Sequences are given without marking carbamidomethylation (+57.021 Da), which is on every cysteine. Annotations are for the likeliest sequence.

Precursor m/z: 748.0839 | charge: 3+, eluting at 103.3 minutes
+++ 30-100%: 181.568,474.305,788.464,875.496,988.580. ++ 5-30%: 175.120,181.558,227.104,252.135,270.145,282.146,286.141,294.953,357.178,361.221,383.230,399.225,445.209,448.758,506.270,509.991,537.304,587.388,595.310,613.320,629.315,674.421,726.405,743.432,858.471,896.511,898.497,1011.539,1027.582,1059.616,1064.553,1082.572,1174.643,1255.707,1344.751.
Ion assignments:
ion	m/z
y1	175.12
y3	361.22
y4	474.31
y5	587.39
y6	674.42
y7	788.46
y8	875.50
y9	988.58
y10	1059.62
y11	1174.64
y12	1344.75
b3	270.15
b9	898.50
y8-NH3	858.47
b3-H2O	252.14
b6-H2O	537.30
int(K[Acetyl]D)	286.14
int(K[Acetyl]DA)	357.18
int(PATL)	383.23
int(LK[Acetyl]D)	399.23
int(PATLTE)	613.32
ID: ATPATLTELK[Acetyl]DALSNSILSVR, 99%
Modifications: acetylation on K10
Theoretical neutral mass: 2241.2216 Da
Precursor mass error: +3.7 ppm
Backbone bonds with an ion: 12 of 20
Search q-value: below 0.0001
Protein: Mediator of RNA polymerase II transcription subunit 20 (SRB2, P34162)

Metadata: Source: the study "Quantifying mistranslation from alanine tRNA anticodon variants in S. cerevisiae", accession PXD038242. Sample organism: Saccharomyces cerevisiae. The sample: material: cells; medium: medium lacking leucine and uracil. Proteins were subjected to digestion with trypsin. Acquired on Orbitrap Eclipse with HCD.